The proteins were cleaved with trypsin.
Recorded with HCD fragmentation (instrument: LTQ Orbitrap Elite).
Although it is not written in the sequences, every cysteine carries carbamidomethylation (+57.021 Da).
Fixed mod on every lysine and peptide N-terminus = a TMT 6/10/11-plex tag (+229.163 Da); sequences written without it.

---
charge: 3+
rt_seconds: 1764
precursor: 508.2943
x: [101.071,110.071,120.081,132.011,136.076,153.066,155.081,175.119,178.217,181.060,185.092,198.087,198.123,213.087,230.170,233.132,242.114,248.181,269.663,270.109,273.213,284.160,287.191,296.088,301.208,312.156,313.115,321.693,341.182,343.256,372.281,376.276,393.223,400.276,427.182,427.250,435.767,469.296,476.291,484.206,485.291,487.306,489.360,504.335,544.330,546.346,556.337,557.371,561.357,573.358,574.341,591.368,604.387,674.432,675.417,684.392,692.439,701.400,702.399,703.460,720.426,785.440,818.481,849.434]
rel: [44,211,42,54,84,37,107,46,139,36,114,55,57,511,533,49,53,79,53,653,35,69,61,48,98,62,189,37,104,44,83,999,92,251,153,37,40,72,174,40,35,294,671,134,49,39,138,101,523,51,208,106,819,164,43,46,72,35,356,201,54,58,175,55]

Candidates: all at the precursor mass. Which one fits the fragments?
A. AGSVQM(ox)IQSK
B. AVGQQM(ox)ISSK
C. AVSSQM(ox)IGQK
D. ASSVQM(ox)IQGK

Choice C, AVSSQM(ox)IGQK. Per candidate, the matched b and y ions number 4 for A, 3 for B, 9 for C and 7 for D.

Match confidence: confident, 99%
Peak annotations: y_1 = 376.276 | y_2 = 504.335 | y_3 = 561.357 | b_1 = 301.208 | b_2 = 400.276 | b_3 = 487.306 | b_4 = 574.341 | b_5 = 702.399 | b_6 = 849.434 | y_3-NH3 = 544.330 | b_3-H2O = 469.296 | b_5-H2O = 684.392 | b_6-CH4SO = 785.440 | a_1 = 273.213 | a_2 = 372.281 | a_4 = 546.346 | immonium Q = 101.071 | intact tag = 230.170